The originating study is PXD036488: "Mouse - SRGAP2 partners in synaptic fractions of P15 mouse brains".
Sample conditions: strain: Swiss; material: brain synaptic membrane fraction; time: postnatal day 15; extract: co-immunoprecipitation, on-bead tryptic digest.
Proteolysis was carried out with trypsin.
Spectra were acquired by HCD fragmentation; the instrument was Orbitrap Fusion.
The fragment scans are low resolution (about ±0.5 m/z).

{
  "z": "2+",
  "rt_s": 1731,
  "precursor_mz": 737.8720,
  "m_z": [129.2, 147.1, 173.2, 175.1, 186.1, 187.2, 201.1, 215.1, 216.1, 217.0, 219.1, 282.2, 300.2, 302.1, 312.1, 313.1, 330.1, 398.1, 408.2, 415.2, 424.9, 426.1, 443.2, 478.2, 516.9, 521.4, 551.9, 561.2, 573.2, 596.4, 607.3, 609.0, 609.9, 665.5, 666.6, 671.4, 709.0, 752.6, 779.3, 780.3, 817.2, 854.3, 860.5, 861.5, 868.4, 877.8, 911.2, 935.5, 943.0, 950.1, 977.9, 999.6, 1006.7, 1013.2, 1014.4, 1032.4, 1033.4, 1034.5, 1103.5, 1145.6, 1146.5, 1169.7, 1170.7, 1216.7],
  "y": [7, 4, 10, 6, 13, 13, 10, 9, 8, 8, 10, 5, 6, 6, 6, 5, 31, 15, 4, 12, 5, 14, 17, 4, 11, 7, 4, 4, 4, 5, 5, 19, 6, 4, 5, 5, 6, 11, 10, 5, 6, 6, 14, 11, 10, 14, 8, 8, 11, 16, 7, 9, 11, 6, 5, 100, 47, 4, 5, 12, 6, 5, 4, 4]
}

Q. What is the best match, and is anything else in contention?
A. SGGQLPSLQEETTK [99%]

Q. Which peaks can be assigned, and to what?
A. 147.1 = y1; 302.1 = a4; 312.1 = b4-H2O; 330.1 = b4; 415.2 = a5; 424.9 = y7(2+); 426.1 = b5-NH3; 443.2 = b5; 478.2 = y4; 516.9 = y9(2+); 573.2 = y10(2+); 607.3 = y5; 868.4 = b9; 935.5 = y8; 1032.4 = y9; 1033.4 = y9 iso1; 1145.6 = y10; 1146.5 = y10 iso1